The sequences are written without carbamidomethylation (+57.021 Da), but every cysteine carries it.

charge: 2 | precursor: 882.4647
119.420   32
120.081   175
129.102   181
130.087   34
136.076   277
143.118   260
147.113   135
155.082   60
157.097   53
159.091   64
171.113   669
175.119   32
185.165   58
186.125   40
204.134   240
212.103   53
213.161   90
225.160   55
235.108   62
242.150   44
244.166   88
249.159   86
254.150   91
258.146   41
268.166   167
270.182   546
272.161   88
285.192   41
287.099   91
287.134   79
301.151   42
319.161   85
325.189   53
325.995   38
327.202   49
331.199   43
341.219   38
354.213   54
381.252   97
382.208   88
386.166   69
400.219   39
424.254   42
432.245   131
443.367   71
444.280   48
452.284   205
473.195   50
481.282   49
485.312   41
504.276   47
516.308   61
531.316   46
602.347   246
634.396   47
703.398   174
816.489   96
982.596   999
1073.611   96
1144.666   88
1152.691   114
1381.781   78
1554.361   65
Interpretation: VGGGDSFASGIITGLLDGK
Reliability: secure
Molecular formula: C77H126N20O27; Error: +2.7 ppm; Matched intensity: 30%; Bond coverage: 12 of 18; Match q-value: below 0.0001; Protein match: Kinase, PfkB family (FUT82_03075, A0A0B7GU92)
Peak annotations:
- y6, 602.347
- y2, 204.134
- a2, 129.102
- immonium F, 120.081
- y7, 703.398
- y1, 147.113
- y4, 432.245
- y11, 1073.611
- y8, 816.489
- int(GGGD), 287.099
- int(ITG-H2O), 254.150
- int(ITG), 272.161
- y12, 1144.666
- y3, 319.161
- b5, 386.166
- b2, 157.097
- b6, 473.195
- y3-H2O, 301.151
- int(SGI), 258.146
- a3, 186.125
- y1-NH3, 130.087
Another precursor seems to contribute: AVVIGTAGIPGLLASLSPK (2+, m/z 882.54): b2 171.113, y2 244.166, b3 270.182, y3 331.199, y4 444.280, y5 531.316, y10 982.596, y12 1152.691

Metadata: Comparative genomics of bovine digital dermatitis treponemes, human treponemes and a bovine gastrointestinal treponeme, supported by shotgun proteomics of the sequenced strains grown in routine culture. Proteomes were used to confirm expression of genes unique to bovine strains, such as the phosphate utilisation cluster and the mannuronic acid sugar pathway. Experimental condition: material: cell pellet. The protein sample was treated with trypsin for digestion. Measurements were performed with Q Exactive as the instrument.